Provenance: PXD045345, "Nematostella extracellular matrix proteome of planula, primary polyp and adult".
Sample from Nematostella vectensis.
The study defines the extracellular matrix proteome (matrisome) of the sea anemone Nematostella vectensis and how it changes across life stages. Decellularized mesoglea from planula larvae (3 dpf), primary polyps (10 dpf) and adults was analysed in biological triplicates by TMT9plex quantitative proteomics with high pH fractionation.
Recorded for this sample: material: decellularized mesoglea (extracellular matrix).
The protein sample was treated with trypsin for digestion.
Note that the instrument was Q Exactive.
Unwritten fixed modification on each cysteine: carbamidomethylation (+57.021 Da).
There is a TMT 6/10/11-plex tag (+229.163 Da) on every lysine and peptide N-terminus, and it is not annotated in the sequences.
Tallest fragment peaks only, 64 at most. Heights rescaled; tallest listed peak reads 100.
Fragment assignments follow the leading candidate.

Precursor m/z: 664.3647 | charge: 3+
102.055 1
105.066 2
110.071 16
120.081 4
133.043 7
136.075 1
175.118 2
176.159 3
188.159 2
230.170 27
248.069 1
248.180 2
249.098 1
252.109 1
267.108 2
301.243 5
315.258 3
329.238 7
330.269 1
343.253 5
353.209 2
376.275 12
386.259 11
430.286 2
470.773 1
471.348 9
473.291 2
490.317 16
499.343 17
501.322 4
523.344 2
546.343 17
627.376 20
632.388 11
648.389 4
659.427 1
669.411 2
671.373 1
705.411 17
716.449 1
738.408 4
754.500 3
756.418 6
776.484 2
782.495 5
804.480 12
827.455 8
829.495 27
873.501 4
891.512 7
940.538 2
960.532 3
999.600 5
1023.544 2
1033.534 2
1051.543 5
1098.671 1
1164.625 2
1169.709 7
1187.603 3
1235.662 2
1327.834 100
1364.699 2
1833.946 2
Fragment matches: y1 (376.28); y2 (490.32); y3 (627.38); y4 (756.42); y5 (827.46); y6 (940.54); y6²⁺ (470.77); y8 (1187.60); b1 (343.25); b2 (430.29); b3 (501.32); b4 (648.39); b5 (705.41); b6 (804.48); b7 (891.51); b8 (1051.54); b9 (1164.63); b10 (1235.66); b11 (1364.70); y2-NH3 (473.29); y4-H2O (738.41); b7-H2O (873.50); b8-H2O (1033.53); a1 (315.26); a6 (776.48); a8 (1023.54); Imm-E (102.06); Imm-H (110.07); Imm-F (120.08); Imm-C(cam) (133.04); intact tag (230.17)
Interpretation: ISAFGVSCLAEHNK
ID confidence: 0.99
Other candidates: none close
Monoisotopic mass: 1990.0712 Da; Mass error: +0.5 ppm; Neutral mass: 1990.072 Da; Stretches of unproven order: none